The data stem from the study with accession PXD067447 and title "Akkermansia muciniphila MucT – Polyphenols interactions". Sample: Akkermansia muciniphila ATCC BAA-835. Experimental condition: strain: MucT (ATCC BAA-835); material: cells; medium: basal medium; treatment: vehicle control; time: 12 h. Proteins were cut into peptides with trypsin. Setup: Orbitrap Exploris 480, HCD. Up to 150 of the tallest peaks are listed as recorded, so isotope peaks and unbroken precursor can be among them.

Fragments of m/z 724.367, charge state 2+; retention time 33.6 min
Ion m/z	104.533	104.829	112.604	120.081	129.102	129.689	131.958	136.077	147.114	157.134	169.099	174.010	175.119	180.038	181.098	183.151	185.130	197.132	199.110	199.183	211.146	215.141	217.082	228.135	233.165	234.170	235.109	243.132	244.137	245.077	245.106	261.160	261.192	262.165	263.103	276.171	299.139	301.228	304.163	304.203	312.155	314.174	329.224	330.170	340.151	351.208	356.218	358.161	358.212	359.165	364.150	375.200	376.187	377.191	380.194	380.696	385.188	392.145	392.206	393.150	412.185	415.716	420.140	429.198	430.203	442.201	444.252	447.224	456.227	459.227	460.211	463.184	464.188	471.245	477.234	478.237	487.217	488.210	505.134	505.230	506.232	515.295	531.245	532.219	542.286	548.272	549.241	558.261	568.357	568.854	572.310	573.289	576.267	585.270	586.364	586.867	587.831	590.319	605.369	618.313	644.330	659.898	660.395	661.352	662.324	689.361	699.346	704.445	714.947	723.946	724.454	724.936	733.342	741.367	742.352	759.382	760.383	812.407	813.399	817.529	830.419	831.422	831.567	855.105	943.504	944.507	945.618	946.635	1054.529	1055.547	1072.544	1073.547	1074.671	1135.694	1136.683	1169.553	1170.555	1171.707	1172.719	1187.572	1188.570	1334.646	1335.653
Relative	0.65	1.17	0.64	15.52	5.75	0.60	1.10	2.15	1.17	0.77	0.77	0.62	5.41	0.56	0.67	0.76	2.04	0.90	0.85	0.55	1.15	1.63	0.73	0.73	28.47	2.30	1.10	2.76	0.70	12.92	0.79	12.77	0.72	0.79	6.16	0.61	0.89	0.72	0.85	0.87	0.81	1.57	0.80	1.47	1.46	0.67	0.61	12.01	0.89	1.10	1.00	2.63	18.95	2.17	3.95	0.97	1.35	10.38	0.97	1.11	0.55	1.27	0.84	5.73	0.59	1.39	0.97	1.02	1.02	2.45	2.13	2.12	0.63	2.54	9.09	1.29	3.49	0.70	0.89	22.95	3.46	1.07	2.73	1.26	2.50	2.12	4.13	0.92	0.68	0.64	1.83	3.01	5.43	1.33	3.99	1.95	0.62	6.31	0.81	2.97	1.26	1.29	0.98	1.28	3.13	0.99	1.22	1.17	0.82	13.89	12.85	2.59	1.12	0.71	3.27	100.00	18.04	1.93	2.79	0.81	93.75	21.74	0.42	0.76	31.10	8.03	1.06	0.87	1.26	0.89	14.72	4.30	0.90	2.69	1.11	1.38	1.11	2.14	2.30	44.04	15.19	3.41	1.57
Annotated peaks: 175.119 [y1], 304.163 [y2], 375.200 [y3], 549.241 [y4], 662.324 [y5], 759.382 [y6], 380.194 [y6(2+)], 830.419 [y7], 415.716 [y7(2+)], 943.504 [y8], 1072.544 [y9], 1187.572 [y10], 1334.646 [y11], 261.160 [b2], 376.187 [b3], 505.230 [b4], 618.313 [b5], 532.219 [y4-NH3], 741.367 [y6-H2O], 742.352 [y6-NH3], 812.407 [y7-H2O], 813.399 [y7-NH3], 1054.529 [y9-H2O], 1169.553 [y10-H2O], 487.217 [b4-H2O], 233.165 [a2], 477.234 [a4], 590.319 [a5], 157.134 [internal IA-CO], 183.151 [internal PL-CO], 185.130 [internal IA], 211.146 [internal PL], 215.141 [internal EI-CO], 217.082 [internal DE-CO], 235.109 [internal FD-CO], 243.132 [internal EI], 245.077 [internal DE], 263.103 [internal FD], 314.174 [internal EIA], 340.151 [internal DEI-H2O], 358.161 [internal DEI], 385.188 [internal PLC(+71.04)], 392.145 [internal FDE], 429.198 [internal DEIA], 456.227 [internal APLC(+71.04)], 585.270 [internal PLC(+71.04)AE], 120.081 [Imm-F], 234.170 [a2 13C], 244.137 [internal EI 13C], 262.165 [b2 13C], 359.165 [internal DEI 13C], 377.191 [b3 13C], 380.696 [y6(2+) 13C], 393.150 [internal FDE 13C], 430.203 [internal DEIA 13C], 478.237 [a4 13C], 506.232 [b4 13C], 760.383 [y6 13C], 831.422 [y7 13C], 944.507 [y8 13C], 1073.547 [y9 13C], 1170.555 [y10-H2O 13C], 1188.570 [y10 13C], 1335.653 [y11 13C]
Match: LFDEIAPLC(+71.04)AER [0.75]; else other [0.25]